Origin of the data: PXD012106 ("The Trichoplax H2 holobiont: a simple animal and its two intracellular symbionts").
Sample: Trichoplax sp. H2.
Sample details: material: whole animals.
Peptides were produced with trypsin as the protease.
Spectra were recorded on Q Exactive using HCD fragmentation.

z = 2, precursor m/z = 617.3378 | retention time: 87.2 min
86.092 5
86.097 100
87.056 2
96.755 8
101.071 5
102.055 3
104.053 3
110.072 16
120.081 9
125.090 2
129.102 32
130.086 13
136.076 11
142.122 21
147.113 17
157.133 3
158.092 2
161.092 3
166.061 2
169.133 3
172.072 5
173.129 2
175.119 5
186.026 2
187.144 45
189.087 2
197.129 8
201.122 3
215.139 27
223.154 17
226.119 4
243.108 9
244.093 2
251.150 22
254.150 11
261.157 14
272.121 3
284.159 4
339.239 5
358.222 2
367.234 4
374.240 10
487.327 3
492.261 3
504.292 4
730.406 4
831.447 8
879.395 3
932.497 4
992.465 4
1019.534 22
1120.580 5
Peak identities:
imm L/I: 86.097
a2: 187.144
y1-H2O: 129.102
b2: 215.139
y9: 1019.534
y1: 147.113
y2: 261.157
y1-NH3: 130.086
y3: 374.240
y7: 831.447
b2-H2O: 197.129
imm Q: 101.071
y10: 1120.580
y8: 932.497
b3-H2O: 284.159
y6: 730.406
TS-CO internal: 161.092
y4: 487.327
TS internal: 189.087
QD internal: 244.093
imm N: 87.056
Candidate: ITSTTQDIINK
Confidence in the match: very strong
Other possibilities: none in contention
PTMs: none | Formula: C52H92N14O20 | Precursor mass error: -0.1 ppm | Matched intensity: 63% | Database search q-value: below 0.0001 | Protein: MICOS complex subunit (TRIADDRAFT_58187, B3S140) | Protein positions: 97-107 | Observed mass: 1232.661 Da